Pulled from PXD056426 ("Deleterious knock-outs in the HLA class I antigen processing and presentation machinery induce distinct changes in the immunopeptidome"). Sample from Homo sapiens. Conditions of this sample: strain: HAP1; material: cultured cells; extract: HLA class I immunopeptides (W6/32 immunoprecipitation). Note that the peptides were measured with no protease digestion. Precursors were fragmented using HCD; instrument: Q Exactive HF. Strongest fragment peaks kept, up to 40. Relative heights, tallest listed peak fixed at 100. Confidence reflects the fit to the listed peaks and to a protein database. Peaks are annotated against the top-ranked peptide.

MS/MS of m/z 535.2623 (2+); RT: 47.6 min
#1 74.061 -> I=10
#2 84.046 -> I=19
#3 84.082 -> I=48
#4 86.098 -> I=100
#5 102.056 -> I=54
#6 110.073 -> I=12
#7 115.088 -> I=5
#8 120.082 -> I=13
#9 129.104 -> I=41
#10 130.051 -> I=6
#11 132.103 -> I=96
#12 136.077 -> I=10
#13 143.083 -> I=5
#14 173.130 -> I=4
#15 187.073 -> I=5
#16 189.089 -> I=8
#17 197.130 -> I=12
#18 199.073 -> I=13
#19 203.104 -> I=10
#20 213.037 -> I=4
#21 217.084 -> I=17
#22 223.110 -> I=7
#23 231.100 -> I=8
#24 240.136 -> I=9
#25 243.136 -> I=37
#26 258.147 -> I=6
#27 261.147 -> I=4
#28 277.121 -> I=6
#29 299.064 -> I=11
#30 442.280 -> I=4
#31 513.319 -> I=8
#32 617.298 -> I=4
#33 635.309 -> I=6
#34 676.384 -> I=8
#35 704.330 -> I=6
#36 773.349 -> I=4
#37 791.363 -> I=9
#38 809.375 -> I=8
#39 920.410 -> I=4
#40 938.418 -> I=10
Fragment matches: 74.061 Imm-T, 84.046 Imm-E-H2O, 84.082 Imm-K-NH3, 86.098 Imm-L/I, 102.056 Imm-E, 120.082 Imm-F, 132.103 y1, 189.089 int(TS), 199.073 int(SE-H2O), 203.104 int(ET-CO), 217.084 int(SE), 231.100 int(ET), 240.136 b2-H2O, 243.136 y2-H2O, 258.147 b2, 261.147 y2, 277.121 int(EF), 617.298 b5-H2O, 635.309 b5, 704.330 b6-H2O, 791.363 b7-H2O, 809.375 b7, 920.410 b8-H2O, 938.418 b8
First choice: KEFETSSEL
How sure: near certain, 99%
Modified residues: none
Molecular formula: C46H72N10O19
Calculated mass: 1068.4975 Da
Precursor mass error: +11.7 ppm
Share of listed intensity explained: 77%
Backbone bonds with an ion: 4 of 8
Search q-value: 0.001
Taxon: Homo sapiens
Stretches of unproven order: K1-E2, F3-T5